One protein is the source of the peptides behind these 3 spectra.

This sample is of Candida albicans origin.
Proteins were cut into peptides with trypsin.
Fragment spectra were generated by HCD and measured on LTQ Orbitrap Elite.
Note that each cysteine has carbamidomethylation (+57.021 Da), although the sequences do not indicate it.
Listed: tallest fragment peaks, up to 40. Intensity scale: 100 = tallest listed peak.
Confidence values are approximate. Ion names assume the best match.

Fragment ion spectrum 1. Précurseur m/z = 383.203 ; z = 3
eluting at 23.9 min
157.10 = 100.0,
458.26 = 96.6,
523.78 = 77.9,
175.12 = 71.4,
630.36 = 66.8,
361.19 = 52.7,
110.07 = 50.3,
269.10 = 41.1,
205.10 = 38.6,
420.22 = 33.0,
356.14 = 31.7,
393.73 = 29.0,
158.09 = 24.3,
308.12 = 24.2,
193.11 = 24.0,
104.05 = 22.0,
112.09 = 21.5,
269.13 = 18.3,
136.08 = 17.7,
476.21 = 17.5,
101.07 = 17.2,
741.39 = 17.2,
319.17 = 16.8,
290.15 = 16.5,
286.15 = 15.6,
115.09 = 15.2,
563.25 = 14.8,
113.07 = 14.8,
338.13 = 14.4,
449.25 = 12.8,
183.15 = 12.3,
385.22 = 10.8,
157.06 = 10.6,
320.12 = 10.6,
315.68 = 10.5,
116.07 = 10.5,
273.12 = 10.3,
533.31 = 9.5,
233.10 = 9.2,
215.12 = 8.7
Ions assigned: 175.12 (y1 +R), 319.17 (y3 +SG), 420.22 (y4 +T), 533.31 (y5 +I), 630.36 (y6 +P), 315.68 (y6^2+), 393.73 (y7^2+ +R), 458.26 (y8^2+ +E), 523.78 (y9^2+ +M), 233.10 (b2 +TM), 158.09 (y1-NH3), 215.12 (y2-NH3), 385.22 (y7-NH3^2+), 449.25 (y8-H2O^2+), 205.10 (a2), 286.15 (internal ER), 104.05 (imm. M), 112.09 (imm. R-NH3)
Proposed peptide: TMERPITSGR [99%]
Likely interfering peptide: HMSLNSDADR (3+), giving 290.15 (y2), 356.14 (b3), 361.19 (y3), 476.21 (y4), 563.25 (y5)

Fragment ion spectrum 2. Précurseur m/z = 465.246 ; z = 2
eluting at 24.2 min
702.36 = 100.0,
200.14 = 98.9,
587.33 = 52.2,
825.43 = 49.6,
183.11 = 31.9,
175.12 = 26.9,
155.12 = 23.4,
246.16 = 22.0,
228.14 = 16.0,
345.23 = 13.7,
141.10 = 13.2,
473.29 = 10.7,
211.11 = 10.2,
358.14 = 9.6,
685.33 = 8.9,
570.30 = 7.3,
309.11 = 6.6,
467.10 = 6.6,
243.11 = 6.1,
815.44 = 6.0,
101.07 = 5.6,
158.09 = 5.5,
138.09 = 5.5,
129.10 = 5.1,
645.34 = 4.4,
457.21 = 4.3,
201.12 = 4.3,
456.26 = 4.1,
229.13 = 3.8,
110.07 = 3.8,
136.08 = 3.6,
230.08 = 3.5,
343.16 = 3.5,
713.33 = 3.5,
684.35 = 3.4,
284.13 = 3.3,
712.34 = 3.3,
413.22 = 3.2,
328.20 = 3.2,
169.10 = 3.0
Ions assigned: 175.12 (y1 +R), 246.16 (y2 +A), 345.23 (y3 +V), 473.29 (y4 +Q), 587.33 (y5 +N), 702.36 (y6 +D), 815.44 (y7 +L), 228.14 (b2 +NL), 343.16 (b3 +D), 457.21 (b4 +N), 158.09 (y1-NH3), 328.20 (y3-NH3), 456.26 (y4-NH3), 570.30 (y5-NH3), 684.35 (y6-H2O), 685.33 (y6-NH3), 211.11 (b2-NH3), 200.14 (a2), 230.08 (internal DN), 243.11 (internal NQ), 358.14 (internal DNQ), 413.22 (internal NQVA), 101.07 (imm. Q)
Proposed peptide: NLDNQVAR [99%]

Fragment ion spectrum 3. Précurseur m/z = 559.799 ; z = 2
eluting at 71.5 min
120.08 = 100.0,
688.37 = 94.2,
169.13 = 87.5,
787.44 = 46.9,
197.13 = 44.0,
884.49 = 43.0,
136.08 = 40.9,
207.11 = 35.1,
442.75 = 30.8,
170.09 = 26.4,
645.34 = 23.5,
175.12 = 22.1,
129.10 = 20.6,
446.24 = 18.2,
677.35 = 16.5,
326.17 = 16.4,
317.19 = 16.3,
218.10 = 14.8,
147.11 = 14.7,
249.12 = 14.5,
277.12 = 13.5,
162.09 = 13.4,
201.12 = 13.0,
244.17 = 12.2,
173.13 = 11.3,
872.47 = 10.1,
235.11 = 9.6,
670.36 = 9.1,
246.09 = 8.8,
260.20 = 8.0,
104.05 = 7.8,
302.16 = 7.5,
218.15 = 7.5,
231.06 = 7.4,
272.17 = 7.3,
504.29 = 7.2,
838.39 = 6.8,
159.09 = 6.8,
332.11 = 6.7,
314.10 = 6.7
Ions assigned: 175.12 (y1 +R), 317.19 (y3 +AA), 446.24 (y4 +E), 688.37 (y6 +EL), 787.44 (y7 +V), 884.49 (y8 +P), 442.75 (y8^2+), 235.11 (b2 +FS), 670.36 (y6-H2O), 207.11 (a2), 169.13 (internal PV-CO), 197.13 (internal PV), 326.17 (internal PVE), 120.08 (imm. F)
Proposed peptide: FSPVELEAAR [99%]

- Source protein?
  4-hydroxybenzoate polyprenyltransferase, mitochondrial (COQ2, A0A1D8PU83).

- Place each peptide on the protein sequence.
  FSPVELEAAR (31-40), NLDNQVAR (125-132), TMERPITSGR (133-142).

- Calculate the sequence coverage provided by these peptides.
  Sequence coverage: 28/348 residues, 8%.